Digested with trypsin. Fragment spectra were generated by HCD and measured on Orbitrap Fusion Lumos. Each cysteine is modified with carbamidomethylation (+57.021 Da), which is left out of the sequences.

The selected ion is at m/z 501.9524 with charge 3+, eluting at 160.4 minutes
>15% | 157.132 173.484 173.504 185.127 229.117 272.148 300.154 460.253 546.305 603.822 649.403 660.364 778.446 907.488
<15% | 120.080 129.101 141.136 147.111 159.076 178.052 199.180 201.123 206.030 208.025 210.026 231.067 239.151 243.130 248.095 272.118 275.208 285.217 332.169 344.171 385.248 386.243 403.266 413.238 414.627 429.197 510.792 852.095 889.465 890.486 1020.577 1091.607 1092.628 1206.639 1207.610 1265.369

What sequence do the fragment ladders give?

The precursor ion (m/z 501.9524, charge 3+) has a neutral mass of 1502.835 Da.

Start at 19.018 (water plus a proton) and follow the y series from the C-terminus:
y1 147.111: +128.093 = K
y2 275.208: +128.097 = K
y3 403.266: +128.058 = Q
y5 649.403: +246.137 = a gap (could be F + V, in either order)
y6 778.446: +129.043 = E
y7 907.488: +129.042 = E
y8 1020.577: +113.089 = L/I
y9 1091.607: +71.030 = A
y10 1206.639: +115.032 = D
How far from the last y ion to MH+? 297.20 = an unread stretch

b series, reading in from the N-terminus, initial value a proton (1.007):
b2 185.127: +184.120 = a gap (could be A + L/I, in either order)
b4 413.238: +228.111 = a gap (could be D + L/I, or E + V, or M + P, in either order)

Between the cleavages of b 185.127 and y 1206.639, by the precursor mass: 113.08 = L/I

Partial sequence: [184.120]LDALEE[246.137]QKK. Leu and Ile weigh the same, so both are written L.

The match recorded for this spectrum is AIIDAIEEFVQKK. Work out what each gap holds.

184.120 Da is AI, whose residues add up to 184.121.
246.137 Da is FV, whose residues add up to 246.137.
Whole peptide: calculated 1502.834 Da, measured 1502.835.

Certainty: confident, 99%
Fragment matches: 157.132 = a(2)+, 907.488 = y(7)+, 300.154 = int IDA, 229.117 = int ID, 185.127 = b(2)+, 778.446 = y(6)+, 660.364 = y(11)++, 603.822 = y(10)++, 649.403 = y(5)+, 546.305 = y(9)++, 386.243 = y(3)-NH3+, 1091.607 = y(9)+, 1020.577 = y(8)+, 120.080 = imm. F, 201.123 = int ID-CO, 1206.639 = y(10)+, 510.792 = y(8)++, 413.238 = b(4)+, 403.266 = y(3)+, 889.465 = y(7)-H2O+, 275.208 = y(2)+, 429.197 = int DAIE, 129.101 = y(1)-H2O+, 147.111 = y(1)+